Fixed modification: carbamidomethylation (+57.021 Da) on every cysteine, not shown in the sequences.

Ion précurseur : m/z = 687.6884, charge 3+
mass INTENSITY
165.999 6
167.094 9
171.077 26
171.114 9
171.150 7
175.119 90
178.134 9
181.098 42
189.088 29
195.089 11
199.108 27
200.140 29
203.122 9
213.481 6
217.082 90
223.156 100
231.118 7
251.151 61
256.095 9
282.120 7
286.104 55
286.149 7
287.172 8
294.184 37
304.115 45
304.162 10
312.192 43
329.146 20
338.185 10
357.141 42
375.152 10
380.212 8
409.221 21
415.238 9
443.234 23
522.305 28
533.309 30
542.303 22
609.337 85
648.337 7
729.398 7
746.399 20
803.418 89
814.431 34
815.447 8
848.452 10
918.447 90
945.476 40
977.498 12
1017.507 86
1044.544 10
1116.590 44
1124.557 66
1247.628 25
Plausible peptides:
1) TDSAKPTLMVVDGHSLAYR	firm, 99%
Monoisotopic mass: 2060.0361 Da
Intensity explained: 75%
Bonds covered: 14 of 18
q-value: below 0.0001
Neutral mass: 2060.043 Da
Annotation:
* 217.08 = b2
* 175.12 = y1
* 918.45 = y8
* 803.42 = y7
* 1017.51 = y9
* 609.34 = y5
* 286.10 = b3-18
* 304.12 = b3
* 1116.59 = y10
* 312.19 = internal-PTL
* 357.14 = b4-18
* 181.10 = internal-PT-18
* 945.48 = b9
* 294.18 = internal-PTL-18
* 814.43 = b8
* 189.09 = a2
* 200.14 = internal-AK
* 522.31 = y4
* 199.11 = internal-PT
* 1247.63 = y11
* 443.23 = internal-PTLM
* 542.30 = internal-PTLMV
* 409.22 = y3
* 746.40 = y6
* 195.09 = internal-GH
* 375.15 = b4
* 1044.54 = b10
* 338.19 = y2
* 171.11 = internal-PT-28
* 203.12 = internal-MV-28
* 167.09 = internal-GH-28
* 287.17 = internal-SAK
* 231.12 = internal-MV
* 282.12 = internal-GHS

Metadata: The sample is from Microbacterium sp. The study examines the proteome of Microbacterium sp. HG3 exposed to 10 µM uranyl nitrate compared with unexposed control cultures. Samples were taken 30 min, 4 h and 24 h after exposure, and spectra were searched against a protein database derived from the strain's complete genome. Recorded for this sample: strain: HG3. Proteolytic enzyme: trypsin. Instrument of acquisition: Q Exactive HF.